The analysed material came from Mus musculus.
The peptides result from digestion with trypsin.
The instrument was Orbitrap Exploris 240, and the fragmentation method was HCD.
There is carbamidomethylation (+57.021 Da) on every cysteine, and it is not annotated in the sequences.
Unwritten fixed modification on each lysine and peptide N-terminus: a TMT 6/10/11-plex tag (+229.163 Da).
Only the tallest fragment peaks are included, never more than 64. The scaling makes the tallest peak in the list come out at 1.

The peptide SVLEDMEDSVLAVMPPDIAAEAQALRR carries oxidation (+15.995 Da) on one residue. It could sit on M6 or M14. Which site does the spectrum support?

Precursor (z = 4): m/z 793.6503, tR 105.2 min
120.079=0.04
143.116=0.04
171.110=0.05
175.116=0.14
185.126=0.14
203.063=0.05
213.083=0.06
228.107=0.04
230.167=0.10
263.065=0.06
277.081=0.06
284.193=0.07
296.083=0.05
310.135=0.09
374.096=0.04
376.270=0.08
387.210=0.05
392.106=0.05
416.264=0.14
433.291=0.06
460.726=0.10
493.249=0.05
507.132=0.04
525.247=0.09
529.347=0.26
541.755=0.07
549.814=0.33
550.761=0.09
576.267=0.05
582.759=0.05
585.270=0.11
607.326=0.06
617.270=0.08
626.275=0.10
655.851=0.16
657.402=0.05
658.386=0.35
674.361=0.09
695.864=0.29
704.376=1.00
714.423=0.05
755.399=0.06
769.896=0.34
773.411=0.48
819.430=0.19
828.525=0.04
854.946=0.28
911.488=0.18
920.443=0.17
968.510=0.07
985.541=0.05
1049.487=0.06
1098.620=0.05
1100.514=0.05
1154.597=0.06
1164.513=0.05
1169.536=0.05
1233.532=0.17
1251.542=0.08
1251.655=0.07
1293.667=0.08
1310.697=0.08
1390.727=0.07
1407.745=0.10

Position of the modification: M6. Written out: SVLEDM[Oxidation]EDSVLAVMPPDIAAEAQALRR. The fragment evidence, y14^2+ at 769.896, y15^2+ at 819.430 and y16^2+ at 854.946, agrees with M6 but not with M14.

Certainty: 99%
Explained peaks: 704.376 y13^2+; 773.411 b5; 658.386 b4; 769.896 y14^2+; 549.814 y10^2+; 695.864 y13-NH3^2+; 854.946 y16^2+; 529.347 b3; 819.430 y15^2+; 911.488 y17^2+; 920.443 b6; 1233.532 b9-H2O; 655.851 y12^2+; 175.116 y1; 185.126 internal LA; 416.264 b2; 1407.745 y13; 230.167 tag ion; 310.135 internal PPD; 1310.697 y12; 1251.542 b9; 1293.667 y12-NH3; 284.193 internal VLA; 1390.727 y13-NH3; 968.510 y9-NH3; 263.065 internal DM[Oxidation]; 213.083 internal PD; 1049.487 b7; 755.399 b5-H2O; 277.081 internal M[Oxidation]E; 607.326 y11^2+; 1164.513 b8; 1098.620 y10; 985.541 y9; 714.423 y6; 1100.514 b8-CH4SO; 171.110 internal AV; 203.063 internal DS; 392.106 internal EDM[Oxidation]; 143.116 internal AV-CO; 507.132 internal DM[Oxidation]ED; 374.096 internal EDM[Oxidation]-H2O